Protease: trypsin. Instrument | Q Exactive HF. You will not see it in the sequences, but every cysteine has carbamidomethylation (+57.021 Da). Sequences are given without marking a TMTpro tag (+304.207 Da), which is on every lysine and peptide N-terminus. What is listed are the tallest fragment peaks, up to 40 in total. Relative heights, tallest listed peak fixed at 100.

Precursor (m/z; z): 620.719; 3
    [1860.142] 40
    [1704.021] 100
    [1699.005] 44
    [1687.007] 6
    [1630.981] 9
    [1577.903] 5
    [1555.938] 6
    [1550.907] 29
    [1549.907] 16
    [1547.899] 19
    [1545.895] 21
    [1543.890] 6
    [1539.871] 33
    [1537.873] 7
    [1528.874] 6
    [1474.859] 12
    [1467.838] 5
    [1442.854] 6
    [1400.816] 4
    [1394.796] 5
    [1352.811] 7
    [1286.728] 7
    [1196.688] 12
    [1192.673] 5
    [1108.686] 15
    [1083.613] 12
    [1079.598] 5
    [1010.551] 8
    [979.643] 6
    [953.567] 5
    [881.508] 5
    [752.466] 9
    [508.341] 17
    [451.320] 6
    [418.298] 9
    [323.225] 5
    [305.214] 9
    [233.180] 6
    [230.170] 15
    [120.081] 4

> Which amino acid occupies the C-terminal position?
It is lysine (K).

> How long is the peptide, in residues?
Residues: 8.

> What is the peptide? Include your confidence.
LKEEMLGK (confidence 99%)

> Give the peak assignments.
305.214 -> tag ion; 418.298 -> b1; 451.320 -> y1; 508.341 -> y2; 752.466 -> y4; 881.508 -> y5; 979.643 -> b3; 1010.551 -> y6; 1108.686 -> b4; 1352.811 -> b6; 1442.854 -> y7; 1860.142 -> parent

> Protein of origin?
Tetratricopeptide repeat domain 1 (Ttc1, A0ABK0LFF9), residues 243 to 250.

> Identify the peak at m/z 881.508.
The ion y5 accounts for m/z 881.508: the last 5 residues (EMLGK), charge 1+.

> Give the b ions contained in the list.
b1, b3, b4 and b6.

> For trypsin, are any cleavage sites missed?
The peptide has 1, after K2.